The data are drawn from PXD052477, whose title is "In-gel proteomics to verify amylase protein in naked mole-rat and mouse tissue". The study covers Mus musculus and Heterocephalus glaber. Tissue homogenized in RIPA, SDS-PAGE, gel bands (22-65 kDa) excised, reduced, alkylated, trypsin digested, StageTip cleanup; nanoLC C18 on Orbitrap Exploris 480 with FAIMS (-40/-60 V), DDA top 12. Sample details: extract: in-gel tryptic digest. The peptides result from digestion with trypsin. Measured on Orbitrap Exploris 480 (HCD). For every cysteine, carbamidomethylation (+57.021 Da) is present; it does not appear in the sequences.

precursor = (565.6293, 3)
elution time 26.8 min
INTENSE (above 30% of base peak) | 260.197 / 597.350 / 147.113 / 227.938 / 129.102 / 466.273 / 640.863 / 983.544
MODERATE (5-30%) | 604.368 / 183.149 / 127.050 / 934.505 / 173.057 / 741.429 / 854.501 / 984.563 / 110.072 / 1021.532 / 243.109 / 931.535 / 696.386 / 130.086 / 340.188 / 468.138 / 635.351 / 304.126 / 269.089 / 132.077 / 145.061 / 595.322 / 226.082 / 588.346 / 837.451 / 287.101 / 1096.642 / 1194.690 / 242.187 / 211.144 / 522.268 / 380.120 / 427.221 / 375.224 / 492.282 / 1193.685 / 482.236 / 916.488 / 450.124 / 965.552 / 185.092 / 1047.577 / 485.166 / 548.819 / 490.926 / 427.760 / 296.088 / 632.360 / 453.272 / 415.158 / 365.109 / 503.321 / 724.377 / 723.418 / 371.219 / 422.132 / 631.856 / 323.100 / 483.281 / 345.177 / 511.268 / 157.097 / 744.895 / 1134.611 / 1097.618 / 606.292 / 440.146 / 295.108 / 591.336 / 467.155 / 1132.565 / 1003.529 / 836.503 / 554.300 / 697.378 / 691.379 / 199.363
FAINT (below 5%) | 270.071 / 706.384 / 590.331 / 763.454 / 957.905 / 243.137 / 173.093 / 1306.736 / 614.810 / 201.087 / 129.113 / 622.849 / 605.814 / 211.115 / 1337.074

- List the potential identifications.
  GDNQSPIELHTKDIK, almost certain

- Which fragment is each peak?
  110.072 → immonium H
129.102 → y1-H2O
130.086 → y1-NH3
145.061 → a2
147.113 → y1
157.097 → internal SP-CO
173.057 → b2
183.149 → internal PI-CO
185.092 → internal SP
211.144 → internal PI
242.187 → y2-H2O
243.109 → internal NQ
260.197 → y2
269.089 → b3-H2O
270.071 → b3-NH3
287.101 → b3
340.188 → internal PIE
345.177 → internal TKD
371.219 → y6(2+)
375.224 → y3
415.158 → b4
427.221 → internal SPIE
427.760 → y7(2+)
453.272 → internal PIEL
482.236 → internal HTKD
483.281 → y8-H2O(2+)
485.166 → b5-NH3
492.282 → y8(2+)
503.321 → y4
548.819 → y9(2+)
588.346 → y10-H2O(2+)
590.331 → internal PIELH
597.350 → y10(2+)
604.368 → y5
631.856 → y11-H2O(2+)
632.360 → y11-NH3(2+)
640.863 → y11(2+)
691.379 → internal PIELHT
696.386 → y12-NH3(2+)
723.418 → y6-H2O
741.429 → y6
836.503 → y7-H2O
854.501 → y7
965.552 → y8-H2O
983.544 → y8
1096.642 → y9
1193.685 → y10
1194.690 → y10 isotope

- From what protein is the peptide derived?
  Carbonic anhydrase 3 (Ca3, P16015, Mus musculus), residues 25 to 39 (shared; other genes: 2).

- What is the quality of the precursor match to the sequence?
  The mass error is +1.5 ppm, as the calculated m/z is 565.6284.

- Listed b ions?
  b2, b3 and b4.

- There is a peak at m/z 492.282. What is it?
  Ion y8(2+) is the peak at m/z 492.282: the last 8 residues (ELHTKDIK), charge 2+.